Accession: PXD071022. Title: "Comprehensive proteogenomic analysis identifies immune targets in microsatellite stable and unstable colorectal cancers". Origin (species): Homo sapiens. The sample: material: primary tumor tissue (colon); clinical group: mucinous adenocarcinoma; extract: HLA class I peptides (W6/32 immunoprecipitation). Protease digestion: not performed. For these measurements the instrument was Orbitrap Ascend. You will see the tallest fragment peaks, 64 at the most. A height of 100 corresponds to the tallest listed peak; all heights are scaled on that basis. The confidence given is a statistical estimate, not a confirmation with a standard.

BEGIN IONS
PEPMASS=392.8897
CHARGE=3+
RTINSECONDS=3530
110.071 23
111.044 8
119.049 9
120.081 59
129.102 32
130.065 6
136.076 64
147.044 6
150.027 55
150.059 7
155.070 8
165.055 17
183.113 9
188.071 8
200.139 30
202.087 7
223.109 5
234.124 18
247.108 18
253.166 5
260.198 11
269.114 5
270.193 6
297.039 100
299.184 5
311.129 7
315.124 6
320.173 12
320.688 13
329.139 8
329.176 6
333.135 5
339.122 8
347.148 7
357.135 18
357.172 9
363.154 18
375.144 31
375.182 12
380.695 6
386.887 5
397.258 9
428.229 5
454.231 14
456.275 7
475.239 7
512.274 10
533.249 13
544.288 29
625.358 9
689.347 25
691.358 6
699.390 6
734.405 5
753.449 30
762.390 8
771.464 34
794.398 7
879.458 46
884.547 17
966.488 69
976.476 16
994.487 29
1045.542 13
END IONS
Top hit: EYLRFAHKL
Assignment confidence: 99%
Chemical formula: C56H85N15O13
Mass error: +1.8 ppm
Species: Homo sapiens
Observed mass: 1175.647 Da
Order not fixed by the main ion series: E1-Y2, R4-A6, K8-L9
Fragment ions: 110.071 [Imm-H] | 120.081 [Imm-F] | 136.076 [Imm-Y] | 260.198 [y2] | 386.887 [parent-18^3] | 397.258 [y3] | 512.274 [int RFAH] | 544.288 [b4-18] | 691.358 [b5-18] | 762.390 [b6-18] | 771.464 [y6] | 884.547 [y7]